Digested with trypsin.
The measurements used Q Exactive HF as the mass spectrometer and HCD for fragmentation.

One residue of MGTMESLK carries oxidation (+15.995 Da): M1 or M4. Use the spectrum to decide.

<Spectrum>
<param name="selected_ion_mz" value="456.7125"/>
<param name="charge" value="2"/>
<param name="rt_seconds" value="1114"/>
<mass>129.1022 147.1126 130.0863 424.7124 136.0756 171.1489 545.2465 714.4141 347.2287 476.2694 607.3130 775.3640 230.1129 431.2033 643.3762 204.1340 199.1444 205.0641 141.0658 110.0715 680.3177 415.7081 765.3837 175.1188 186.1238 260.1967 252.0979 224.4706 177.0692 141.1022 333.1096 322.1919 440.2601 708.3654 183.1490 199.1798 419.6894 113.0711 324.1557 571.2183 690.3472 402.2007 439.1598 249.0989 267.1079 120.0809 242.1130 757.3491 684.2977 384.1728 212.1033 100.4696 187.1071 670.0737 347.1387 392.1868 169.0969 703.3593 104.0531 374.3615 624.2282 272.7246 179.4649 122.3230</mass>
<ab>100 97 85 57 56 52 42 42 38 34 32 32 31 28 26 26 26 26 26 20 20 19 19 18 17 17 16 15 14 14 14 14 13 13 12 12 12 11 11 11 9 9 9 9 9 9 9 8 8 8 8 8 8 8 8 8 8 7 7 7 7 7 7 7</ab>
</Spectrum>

b2 at 205.0641, y5 at 607.3130 and y7 at 765.3837: consistent with M1, not with M4. Result: site M1, M(+15.99)GTMESLK.

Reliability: confident, 99%
Assignments:
immonium M	104.0531
y1-H2O	129.1022
y1-NH3	130.0863
b2-CH4SO	141.0658
y1	147.1126
a2	177.0692
b2	205.0641
b3-CH4SO	242.1130
y2	260.1967
y3	347.2287
parent-CH4SO++	424.7124
y4	476.2694
y5	607.3130
y6-H2O	690.3472
y6	708.3654
y7	765.3837